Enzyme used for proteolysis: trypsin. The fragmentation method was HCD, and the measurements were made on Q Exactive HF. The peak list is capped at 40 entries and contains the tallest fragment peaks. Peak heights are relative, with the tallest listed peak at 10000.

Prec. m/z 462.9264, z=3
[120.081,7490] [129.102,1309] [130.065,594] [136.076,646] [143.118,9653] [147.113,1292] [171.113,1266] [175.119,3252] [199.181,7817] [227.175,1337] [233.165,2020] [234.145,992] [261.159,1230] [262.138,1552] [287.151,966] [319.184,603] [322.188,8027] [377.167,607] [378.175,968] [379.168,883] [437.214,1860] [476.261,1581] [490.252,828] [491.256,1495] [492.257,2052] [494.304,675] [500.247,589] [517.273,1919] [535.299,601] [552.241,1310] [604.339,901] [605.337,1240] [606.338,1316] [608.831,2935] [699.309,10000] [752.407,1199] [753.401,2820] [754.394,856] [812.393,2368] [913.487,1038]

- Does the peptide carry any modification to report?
  Yes. Present: carbamidomethylation on the N-terminus.

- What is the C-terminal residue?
  Arginine, written R.

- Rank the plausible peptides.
  [+57.0215]-LFRPWLNIDR
Confidence in the match: probable

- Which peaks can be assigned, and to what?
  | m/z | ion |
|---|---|
| 120.081 | immonium F |
| 143.118 | a1 |
| 171.113 | b1 |
| 175.119 | y1 |
| 500.247 | y4-NH3 |
| 517.273 | y4 |
| 535.299 | y8 2+ |
| 608.831 | y9 2+ |
| 913.487 | y7 |

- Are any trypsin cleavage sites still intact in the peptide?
  No, none.

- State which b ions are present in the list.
  b1.

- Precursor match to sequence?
  The m/z calculates to 462.9262, so the error is +0.4 ppm.